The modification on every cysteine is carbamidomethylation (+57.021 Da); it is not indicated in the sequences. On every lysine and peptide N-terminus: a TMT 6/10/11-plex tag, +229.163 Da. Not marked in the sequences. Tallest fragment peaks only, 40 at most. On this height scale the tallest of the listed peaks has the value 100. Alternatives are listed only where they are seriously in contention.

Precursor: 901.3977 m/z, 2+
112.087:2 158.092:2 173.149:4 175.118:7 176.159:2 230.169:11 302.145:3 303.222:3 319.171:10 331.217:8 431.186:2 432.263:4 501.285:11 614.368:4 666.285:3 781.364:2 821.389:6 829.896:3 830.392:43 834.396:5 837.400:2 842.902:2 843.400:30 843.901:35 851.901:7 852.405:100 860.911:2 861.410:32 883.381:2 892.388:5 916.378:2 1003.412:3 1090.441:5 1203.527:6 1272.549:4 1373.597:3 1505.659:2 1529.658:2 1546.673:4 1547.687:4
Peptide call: TTS[Phospho]LSSSYSMEGSR (confidence 99%)
Modifications: phosphorylation on S3 | Elemental formula: C67[13C]4H118N18[15N]O31PS | Precursor error: +0.2 ppm | Explained intensity: 52% | Protein: Protein NDRG2 (ndrg2, Q5PR98) | Observed mass: 1800.781 Da | Order not fixed by the main ion series: S7-Y8, S9-E11, G12-S13
Fragment annotation: [(112.087, "imm(R-NH3)"), (158.092, "y1-NH3+"), (175.118, "y1+"), (230.169, "intact tag"), (302.145, "y3-NH3+"), (303.222, "a1+"), (319.171, "y3+"), (331.217, "b1+"), (431.186, "y4-NH3+"), (432.263, "b2+"), (501.285, "b3-H3PO4+"), (614.368, "b4-H3PO4+"), (666.285, "y6+"), (781.364, "b5-H2O+"), (852.405, "prec-H3PO4++"), (892.388, "prec-H2O++"), (916.378, "y8+"), (1003.412, "y9+"), (1090.441, "y10+"), (1203.527, "y11+"), (1272.549, "y12-H3PO4+"), (1373.597, "y13-H3PO4+")]

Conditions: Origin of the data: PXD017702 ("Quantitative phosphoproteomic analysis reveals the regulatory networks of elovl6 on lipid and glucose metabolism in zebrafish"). The material is from Danio rerio. Sample details: material: liver; extract: IMAC phosphopeptide enrichment; tmt mix: wild type and elovl6 knockout livers. The peptides result from digestion with trypsin. Spectra were acquired by HCD fragmentation; the instrument was Q Exactive Plus.